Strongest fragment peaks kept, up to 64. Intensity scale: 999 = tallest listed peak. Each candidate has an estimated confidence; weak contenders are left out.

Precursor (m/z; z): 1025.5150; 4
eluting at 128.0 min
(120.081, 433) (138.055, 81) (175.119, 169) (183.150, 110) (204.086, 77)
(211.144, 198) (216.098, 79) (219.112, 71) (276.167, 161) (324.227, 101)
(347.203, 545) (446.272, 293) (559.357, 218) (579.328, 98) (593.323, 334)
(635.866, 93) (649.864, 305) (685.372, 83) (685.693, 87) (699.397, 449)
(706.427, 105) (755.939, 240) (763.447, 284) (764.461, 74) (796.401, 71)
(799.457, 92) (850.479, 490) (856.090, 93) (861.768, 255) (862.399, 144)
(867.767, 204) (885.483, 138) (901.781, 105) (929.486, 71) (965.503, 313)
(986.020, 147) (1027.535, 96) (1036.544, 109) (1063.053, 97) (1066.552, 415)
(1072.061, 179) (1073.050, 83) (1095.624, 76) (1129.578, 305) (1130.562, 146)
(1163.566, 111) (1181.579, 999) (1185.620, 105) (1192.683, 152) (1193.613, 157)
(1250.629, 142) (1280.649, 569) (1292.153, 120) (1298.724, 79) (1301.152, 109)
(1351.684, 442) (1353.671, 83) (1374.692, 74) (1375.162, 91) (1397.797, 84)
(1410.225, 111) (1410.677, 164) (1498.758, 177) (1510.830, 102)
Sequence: LPLPLGRDEGHIVLSGDSNTADQNTFAVDTDSGFLVATR
Certainty: very strong, 99%
PTMs: none | Formula: C177H280N50O62 | Calculated mass: 4098.0294 Da | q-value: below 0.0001 | Taxon: Mus musculus
Annotation: 175.119 = y1, 276.167 = y2, 347.203 = y3, 446.272 = y4, 559.357 = y5, 706.427 = y6, 763.447 = y7, 850.479 = y8, 965.503 = y9, 1066.552 = y10, 1181.579 = y11, 1280.649 = y12, 1351.684 = y13, 1498.758 = y14, 211.144 = b2, 324.227 = b3, 593.323 = b11²⁺, 1298.724 = b12, 649.864 = b12²⁺, 1397.797 = b13, 699.397 = b13²⁺, 755.939 = b14²⁺, 799.457 = b15²⁺, 885.483 = b17²⁺, 986.020 = b19²⁺, 1036.544 = b20²⁺, 1072.061 = b21²⁺, 1129.578 = b22²⁺, 1193.613 = b23²⁺, 1250.629 = b24²⁺, 1301.152 = b25²⁺, 867.767 = b25³⁺, 1374.692 = b26²⁺, 1163.566 = y11-H2O, 1027.535 = b20-H2O²⁺, 1063.053 = b21-H2O²⁺, 1292.153 = b25-H2O²⁺, 183.150 = a2, 216.098 = NT internal, 219.112 = FA internal, 120.081 = immonium F

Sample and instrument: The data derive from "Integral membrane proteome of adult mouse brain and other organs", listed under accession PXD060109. The sample was taken from Mus musculus. Conditions of this sample: genotype: wild type; material: kidney; extract: integral membrane fraction (carbonate-extracted); time: adult. Enzyme used for proteolysis: trypsin.